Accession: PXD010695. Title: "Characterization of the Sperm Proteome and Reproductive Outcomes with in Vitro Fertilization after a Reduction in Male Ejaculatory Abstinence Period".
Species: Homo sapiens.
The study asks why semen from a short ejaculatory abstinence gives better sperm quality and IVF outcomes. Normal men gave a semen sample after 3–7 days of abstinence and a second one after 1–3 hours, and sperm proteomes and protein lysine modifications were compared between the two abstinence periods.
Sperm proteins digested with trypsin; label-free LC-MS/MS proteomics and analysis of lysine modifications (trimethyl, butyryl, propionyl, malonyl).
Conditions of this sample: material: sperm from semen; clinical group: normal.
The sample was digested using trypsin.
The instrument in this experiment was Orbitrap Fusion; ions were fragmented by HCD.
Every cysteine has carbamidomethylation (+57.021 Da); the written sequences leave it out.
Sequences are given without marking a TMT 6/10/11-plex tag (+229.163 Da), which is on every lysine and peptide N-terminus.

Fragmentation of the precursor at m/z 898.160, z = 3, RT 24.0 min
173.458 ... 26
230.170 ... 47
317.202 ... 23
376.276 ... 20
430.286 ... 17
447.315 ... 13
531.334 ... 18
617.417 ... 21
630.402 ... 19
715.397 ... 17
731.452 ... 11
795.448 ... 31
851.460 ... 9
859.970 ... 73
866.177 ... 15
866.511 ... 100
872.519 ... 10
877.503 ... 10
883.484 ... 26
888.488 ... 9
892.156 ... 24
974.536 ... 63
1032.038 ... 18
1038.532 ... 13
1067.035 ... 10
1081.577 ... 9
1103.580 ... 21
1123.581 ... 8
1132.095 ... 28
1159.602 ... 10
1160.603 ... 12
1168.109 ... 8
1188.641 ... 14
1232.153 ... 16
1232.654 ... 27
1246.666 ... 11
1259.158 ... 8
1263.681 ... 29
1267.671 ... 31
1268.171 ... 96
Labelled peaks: y1 (376.276), y2 (447.315), y4 (617.417), y6 (877.503), y10 (1263.681), y13²⁺ (795.448), y14²⁺ (859.970), y17²⁺ (1032.038), y18²⁺ (1081.577), y19²⁺ (1132.095), y20²⁺ (1188.641), b1 (317.202), b2 (430.286), b3 (531.334), b4 (630.402), b5 (731.452), b7 (974.536), b8 (1103.580), b9 (1160.603), b11²⁺ (715.397), b17²⁺ (1038.532), b18²⁺ (1067.035), b19²⁺ (1123.581), y10-NH3 (1246.666), y14-NH3²⁺ (851.460), prec-H2O³⁺ (892.156), whole tag (230.170)
First choice: SITVTQDEGIRPSTTMEGLAK
Estimated probability: 99%
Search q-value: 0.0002